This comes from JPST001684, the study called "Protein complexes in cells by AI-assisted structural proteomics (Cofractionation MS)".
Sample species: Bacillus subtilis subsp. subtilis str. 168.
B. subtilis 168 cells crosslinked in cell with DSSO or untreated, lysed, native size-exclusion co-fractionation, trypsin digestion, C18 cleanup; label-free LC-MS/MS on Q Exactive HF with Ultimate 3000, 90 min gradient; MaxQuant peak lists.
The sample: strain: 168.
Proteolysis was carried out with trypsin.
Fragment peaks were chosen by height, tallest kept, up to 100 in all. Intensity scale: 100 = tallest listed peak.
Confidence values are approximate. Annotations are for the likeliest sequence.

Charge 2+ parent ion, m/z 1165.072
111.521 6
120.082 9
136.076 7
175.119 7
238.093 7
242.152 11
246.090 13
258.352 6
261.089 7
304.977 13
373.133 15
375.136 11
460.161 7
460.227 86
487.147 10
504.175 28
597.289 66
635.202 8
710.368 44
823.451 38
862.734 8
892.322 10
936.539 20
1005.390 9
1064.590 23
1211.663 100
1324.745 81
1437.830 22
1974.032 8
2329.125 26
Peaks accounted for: {"175.12": "y(1) +R", "460.23": "y(5)", "597.29": "y(6) +H", "710.37": "y(7) +L", "823.45": "y(8) +I", "936.54": "y(9) +I", "1064.59": "y(10) +Q", "1211.66": "y(11) +F", "1324.75": "y(12) +I", "1437.83": "y(13) +I", "246.09": "b(2) +MN", "375.14": "b(3) +E", "504.18": "b(4) +E", "892.32": "b(7) +MEQ", "1005.39": "b(8) +I", "487.15": "b(4)-NH3", "2329.13": "precursor", "261.09": "internal EM", "373.13": "internal NEE", "120.08": "immonium F"}
Leading candidate: MNEEMEQIIFQIILHGGNGR [99%]
Mods: none
Elemental formula: C100H161N29O31S2
Calculated monoisotopic mass: 2328.1355 Da
Backbone bonds with an ion: 13 of 19
Protein: Lichenan-specific phosphotransferase enzyme IIA component (licA, P46319)
Species: Bacillus subtilis
Neutral mass: 2328.129 Da